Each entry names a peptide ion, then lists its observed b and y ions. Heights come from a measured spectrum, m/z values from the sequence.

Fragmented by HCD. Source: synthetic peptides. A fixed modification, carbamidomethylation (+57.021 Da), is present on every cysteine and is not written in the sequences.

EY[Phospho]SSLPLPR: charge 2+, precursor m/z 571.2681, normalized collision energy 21
m=482.309 i=9999 <y4>
m=272.172 i=2099 <y2>
m=769.457 i=1100 <y7>
m=595.393 i=800 <y5>
m=373.080 i=600 <b2>
m=660.228 i=600 <b5>
m=682.425 i=600 <y6>
m=385.256 i=500 <y3>
m=547.144 i=300 <b4>
m=460.112 i=200 <b3>
m=870.365 i=200 <b7>
m=175.119 i=100 <y1>

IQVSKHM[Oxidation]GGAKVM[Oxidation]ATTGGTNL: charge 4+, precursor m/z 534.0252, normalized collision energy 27
m=242.150 i=9999 <b2>
m=132.102 i=6293 <y1>
m=596.303 i=5927 <b18^3+>
m=461.235 i=3703 <y5>
m=590.306 i=3703 <y12^2+>
m=629.985 i=3332 <b19^3+>
m=246.145 i=2964 <y2>
m=577.296 i=2593 <b17^3+>
m=881.403 i=2593 <y9>
m=893.951 i=2221 <b18^2+>
m=668.000 i=1852 <b20^3+>
m=341.218 i=1482 <b3>
m=647.327 i=1482 <y14^2+>
m=786.405 i=1482 <b15^2+>
m=944.474 i=1482 <b19^2+>
m=558.289 i=1111 <b16^3+>
m=836.929 i=1111 <b16^2+>
m=865.440 i=1111 <b17^2+>
m=420.723 i=741 <b7^2+>
m=524.606 i=741 <b15^3+>
m=663.331 i=741 <y7>
m=700.363 i=741 <b13^2+>
m=735.881 i=741 <b14^2+>

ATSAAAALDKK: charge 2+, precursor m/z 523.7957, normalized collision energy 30
m=874.499 i=9999 <y9>
m=716.430 i=6801 <y7>
m=645.393 i=5898 <y6>
m=437.753 i=5297 <y9^2+>
m=275.208 i=4499 <y2>
m=173.092 i=4099 <b2>
m=787.467 i=3899 <y8>
m=574.356 i=3100 <y5>
m=488.277 i=2900 <y10^2+>
m=147.113 i=2600 <y1>
m=503.319 i=1200 <y4>
m=331.161 i=1100 <b4>
m=390.235 i=1000 <y3>
m=402.198 i=1000 <b5>
m=394.237 i=800 <y8^2+>
m=358.719 i=700 <y7^2+>
m=260.124 i=600 <b3>
m=473.235 i=600 <b6>
m=544.273 i=500 <b7>
m=772.384 i=500 <b9>
m=657.357 i=200 <b8>
m=975.547 i=200 <y10>

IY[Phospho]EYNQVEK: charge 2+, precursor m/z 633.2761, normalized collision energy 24
m=909.431 i=9999 <y7>
m=1152.461 i=8300 <y8>
m=357.121 i=7900 <b2>
m=780.389 i=3401 <y6>
m=486.164 i=3200 <b3>
m=617.325 i=2500 <y5>
m=276.155 i=2099 <y2>
m=147.113 i=1500 <y1>
m=891.328 i=1200 <b6>
m=375.224 i=1100 <y3>
m=649.227 i=1000 <b4>
m=990.397 i=1000 <b7>
m=503.282 i=900 <y4>
m=1119.439 i=700 <b8>
m=763.270 i=600 <b5>
m=576.734 i=100 <y8^2+>

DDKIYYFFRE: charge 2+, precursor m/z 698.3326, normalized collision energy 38
m=924.425 i=9999 <y6>
m=761.362 i=3899 <y5>
m=1037.509 i=3601 <y7>
m=472.240 i=2800 <b4>
m=598.298 i=2099 <y4>
m=359.156 i=1500 <b3>
m=451.230 i=1300 <y3>
m=304.162 i=1000 <y2>
m=231.061 i=700 <b2>
m=635.304 i=200 <b5>
m=1165.604 i=200 <y8>
m=148.060 i=100 <y1>

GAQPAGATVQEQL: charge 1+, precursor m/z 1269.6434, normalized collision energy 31
m=1013.526 i=9999 <y10>
m=753.389 i=5205 <b9>
m=553.273 i=3774 <b7>
m=654.321 i=3774 <b8>
m=257.124 i=3264 <b3>
m=517.262 i=3164 <y4>
m=482.236 i=2654 <b6>
m=425.214 i=2245 <b5>
m=354.177 i=1938 <b4>
m=260.160 i=1837 <y2>
m=1010.490 i=1837 <b11>
m=881.448 i=1531 <b10>
m=389.203 i=1122 <y3>
m=717.378 i=1020 <y6>
m=129.066 i=918 <b2>

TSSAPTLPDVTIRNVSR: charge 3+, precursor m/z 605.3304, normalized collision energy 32
m=734.418 i=9999 <y13^2+>
m=813.452 i=2600 <y15^2+>
m=578.825 i=2400 <y10^2+>
m=685.891 i=1400 <y12^2+>
m=472.785 i=1200 <y8^2+>
m=769.936 i=1100 <y14^2+>
m=635.367 i=1000 <y11^2+>
m=189.087 i=900 <b2>
m=175.119 i=400 <y1>
m=276.119 i=300 <b3>
m=856.968 i=300 <y16^2+>
m=347.156 i=200 <b4>
m=1156.643 i=100 <y10>